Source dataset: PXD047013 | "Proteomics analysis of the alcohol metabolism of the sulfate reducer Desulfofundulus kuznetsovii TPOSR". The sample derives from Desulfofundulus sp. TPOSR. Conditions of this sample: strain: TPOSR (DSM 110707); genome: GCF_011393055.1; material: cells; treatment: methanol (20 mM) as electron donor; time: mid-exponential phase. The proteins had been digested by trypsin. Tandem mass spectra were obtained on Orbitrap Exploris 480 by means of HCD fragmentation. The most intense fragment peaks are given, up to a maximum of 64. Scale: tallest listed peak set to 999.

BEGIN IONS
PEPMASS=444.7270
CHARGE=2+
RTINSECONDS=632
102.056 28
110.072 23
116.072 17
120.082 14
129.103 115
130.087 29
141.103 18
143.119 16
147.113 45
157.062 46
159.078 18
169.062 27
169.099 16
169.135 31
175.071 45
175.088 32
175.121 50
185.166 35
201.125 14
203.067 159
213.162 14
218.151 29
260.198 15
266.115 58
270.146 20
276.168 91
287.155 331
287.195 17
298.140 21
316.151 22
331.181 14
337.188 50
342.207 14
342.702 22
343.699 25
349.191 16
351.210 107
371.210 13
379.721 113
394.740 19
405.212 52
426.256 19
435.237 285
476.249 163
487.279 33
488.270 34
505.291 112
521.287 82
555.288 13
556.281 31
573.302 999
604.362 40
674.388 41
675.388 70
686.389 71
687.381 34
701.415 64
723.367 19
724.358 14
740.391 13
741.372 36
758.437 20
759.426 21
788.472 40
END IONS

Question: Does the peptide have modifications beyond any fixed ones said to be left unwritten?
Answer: Negative.

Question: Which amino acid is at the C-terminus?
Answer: R (arginine).

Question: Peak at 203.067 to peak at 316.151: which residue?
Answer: Spacing 113.084 -> leucine or isoleucine (L/I), residue mass 113.084.

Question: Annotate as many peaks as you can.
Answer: 175.12 = y1 | 276.17 = y2 | 405.21 = y3 | 476.25 = y4 | 573.30 = y5 | 287.16 = y5++ | 686.39 = y6 | 343.70 = y6++ | 203.07 = b2 | 316.15 = b3 | 555.29 = y5-H2O | 556.28 = y5-NH3 | 298.14 = b3-H2O | 175.07 = a2 | 141.10 = internal PA-CO | 169.10 = internal PA | 102.06 = E immonium

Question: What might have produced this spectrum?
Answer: SDLPAETR
Probability: 0.99
Lower-ranked matches: none in contention

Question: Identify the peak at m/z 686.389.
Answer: m/z 686.389 is assigned as y6, that is, the last 6 residues (LPAETR), charge 1+.

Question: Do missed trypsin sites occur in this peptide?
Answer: None present.

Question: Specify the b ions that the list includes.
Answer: b2 and b3.

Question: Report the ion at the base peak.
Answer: Ion y5 is the peak at m/z 573.302: the last 5 residues (PAETR), charge 1+.